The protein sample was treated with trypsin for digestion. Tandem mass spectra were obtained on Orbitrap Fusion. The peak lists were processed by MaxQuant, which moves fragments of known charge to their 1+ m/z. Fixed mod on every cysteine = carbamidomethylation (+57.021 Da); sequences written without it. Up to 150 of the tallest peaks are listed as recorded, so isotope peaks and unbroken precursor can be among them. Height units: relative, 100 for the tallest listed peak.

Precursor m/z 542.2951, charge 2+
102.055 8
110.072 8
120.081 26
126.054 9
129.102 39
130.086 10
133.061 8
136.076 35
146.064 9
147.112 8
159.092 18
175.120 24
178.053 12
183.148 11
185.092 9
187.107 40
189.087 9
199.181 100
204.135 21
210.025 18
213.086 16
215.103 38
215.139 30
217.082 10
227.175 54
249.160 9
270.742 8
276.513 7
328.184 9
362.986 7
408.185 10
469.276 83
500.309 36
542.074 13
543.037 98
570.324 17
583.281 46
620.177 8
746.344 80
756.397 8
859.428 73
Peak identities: 147.11 y1, 204.14 y2, 469.28 y5, 570.32 y6, 756.40 y7, 215.10 b2, 328.18 b3, 129.10 y1-H2O, 130.09 y1-NH3, 187.11 a2, 159.09 W immonium
Hits:
1. DVIWTPPAGK (near certain)
Chemical formula: C51H78N12O14
Theoretical neutral mass: 1082.5760 Da
Precursor error: -0.4 ppm
Cleavages seen: 6 of 9
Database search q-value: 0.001